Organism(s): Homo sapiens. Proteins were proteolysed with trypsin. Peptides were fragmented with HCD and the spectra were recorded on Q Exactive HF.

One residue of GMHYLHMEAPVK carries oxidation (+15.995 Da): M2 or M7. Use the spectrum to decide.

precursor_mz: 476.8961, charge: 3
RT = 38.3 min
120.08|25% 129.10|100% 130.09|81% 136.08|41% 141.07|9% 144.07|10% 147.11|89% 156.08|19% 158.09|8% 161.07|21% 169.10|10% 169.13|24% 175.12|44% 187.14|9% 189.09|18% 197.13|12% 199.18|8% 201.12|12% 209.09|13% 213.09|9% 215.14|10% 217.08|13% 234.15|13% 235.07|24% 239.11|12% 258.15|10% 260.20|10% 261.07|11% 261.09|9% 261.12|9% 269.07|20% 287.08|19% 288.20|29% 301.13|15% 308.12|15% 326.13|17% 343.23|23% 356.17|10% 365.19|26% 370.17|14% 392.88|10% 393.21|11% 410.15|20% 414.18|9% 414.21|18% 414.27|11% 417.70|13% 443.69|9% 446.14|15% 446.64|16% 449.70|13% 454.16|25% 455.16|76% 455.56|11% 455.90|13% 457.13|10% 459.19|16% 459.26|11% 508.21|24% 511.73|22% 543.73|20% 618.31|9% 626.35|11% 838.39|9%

The modification is assigned to M7: GMHYLHM[Oxidation]EAPVK. Supporting ion data: b3 at 326.13, b6++ at 370.17 and y7++ at 414.21. Fit: M7, not M2.

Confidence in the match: confident
What each peak is: 129.10 y1-H2O; 147.11 y1; 130.09 y1-NH3; 136.08 Y immonium; 508.21 b8++; 343.23 y3; 161.07 a2; 543.73 b9++; 414.21 y7++; 326.13 b3; 308.12 b3-H2O; 370.17 b6++; 455.90 prec-CH4SO+++ M+1; 626.35 y6-CH4SO; 414.27 y4; 455.56 prec-CH4SO+++; 443.69 b7++